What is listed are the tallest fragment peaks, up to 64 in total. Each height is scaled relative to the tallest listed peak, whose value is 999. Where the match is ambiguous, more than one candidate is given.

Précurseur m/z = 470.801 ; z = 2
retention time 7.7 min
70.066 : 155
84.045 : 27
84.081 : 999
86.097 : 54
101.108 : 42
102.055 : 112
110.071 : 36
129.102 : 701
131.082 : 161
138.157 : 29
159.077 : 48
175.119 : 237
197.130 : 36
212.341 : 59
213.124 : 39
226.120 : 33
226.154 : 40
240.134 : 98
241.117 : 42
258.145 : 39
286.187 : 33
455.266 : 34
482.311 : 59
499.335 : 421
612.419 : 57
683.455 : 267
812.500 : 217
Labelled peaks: 84.081 (imm(K-NH3)) | 499.335 (y4) | 683.455 (y6) | 175.119 (y1) | 812.500 (y7) | 70.066 (imm(P)) | 102.055 (imm(E)) | 240.134 (b2-H2O) | 482.311 (y4-NH3) | 612.419 (y5) | 86.097 (imm(L/I)) | 241.117 (b2-NH3) | 101.108 (a1) | 213.124 (b4-NH3^2) | 258.145 (b2) | 197.130 (int(PV)) | 286.187 (y2-NH3) | 84.045 (imm(E-H2O))
Sequences that fit:
1. KEALPVKR	65%
2. KEAIPVKR	30%
The I/L forms fit the peaks equally well.

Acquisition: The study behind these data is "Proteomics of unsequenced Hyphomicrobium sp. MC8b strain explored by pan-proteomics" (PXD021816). Origin (species): Hyphomicrobium sp. MC8b. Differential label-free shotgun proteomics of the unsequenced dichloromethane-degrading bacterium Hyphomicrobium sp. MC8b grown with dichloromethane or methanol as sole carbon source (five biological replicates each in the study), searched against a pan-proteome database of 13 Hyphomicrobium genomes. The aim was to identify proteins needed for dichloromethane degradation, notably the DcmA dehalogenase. Experimental condition: strain: MC8b; material: cells; medium: mineral minimal medium; time: exponential phase; genome: PRJEB40967. The proteins had been digested by trypsin. The spectra were recorded on Q Exactive HF.